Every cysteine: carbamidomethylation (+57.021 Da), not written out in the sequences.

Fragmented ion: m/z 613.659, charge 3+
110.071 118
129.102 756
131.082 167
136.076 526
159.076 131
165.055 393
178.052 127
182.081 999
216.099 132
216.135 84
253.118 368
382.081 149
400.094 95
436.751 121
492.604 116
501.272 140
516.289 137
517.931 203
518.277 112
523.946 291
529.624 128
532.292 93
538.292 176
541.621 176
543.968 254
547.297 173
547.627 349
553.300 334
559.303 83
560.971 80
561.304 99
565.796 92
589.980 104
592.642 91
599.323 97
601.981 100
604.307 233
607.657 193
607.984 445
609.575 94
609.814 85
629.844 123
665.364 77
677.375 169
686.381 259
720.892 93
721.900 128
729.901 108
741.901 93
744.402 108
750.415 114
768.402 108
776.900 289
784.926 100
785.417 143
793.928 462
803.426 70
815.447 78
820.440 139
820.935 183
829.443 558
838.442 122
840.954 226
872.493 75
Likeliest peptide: ASKARTEKEEKLSQAY (confident)
Modified residues: none | Formula: C78H131N23O28 | Matched intensity: 55% | Bonds covered: 12 of 15 | Neutral mass: 1837.955 Da | Order taken from the database: A4-E7
Peaks accounted for:
m/z 182.08: y1 +Y
m/z 253.12: y2 +A
m/z 838.44: y7
m/z 776.90: y13++
m/z 840.95: y14++ +K
m/z 560.97: y14+++
m/z 589.98: y15+++ +S
m/z 159.08: b2 +AS
m/z 744.40: b7
m/z 872.49: b8 +K
m/z 436.75: b8++
m/z 501.27: b9++ +E
m/z 565.80: b10++ +E
m/z 629.84: b11++ +K
m/z 686.38: b12++ +L
m/z 729.90: b13++ +S
m/z 793.93: b14++ +Q
m/z 829.44: b15++ +A
m/z 677.38: b12-H2O++
m/z 720.89: b13-H2O++
m/z 784.93: b14-H2O++
m/z 785.42: b14-NH3++
m/z 820.44: b15-H2O++
m/z 820.94: b15-NH3++
m/z 131.08: a2
m/z 607.66: parent-H2O+++
m/z 607.98: parent-NH3+++
m/z 216.10: int SQ
m/z 216.14: int SK
m/z 136.08: imm(Y)
m/z 561.30: y14+++ isotope

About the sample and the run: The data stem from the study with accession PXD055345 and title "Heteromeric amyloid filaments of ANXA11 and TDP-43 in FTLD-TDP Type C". The sample originates from Homo sapiens. Digestion: chymotrypsin. Acquisition: HCD on Q Exactive Plus.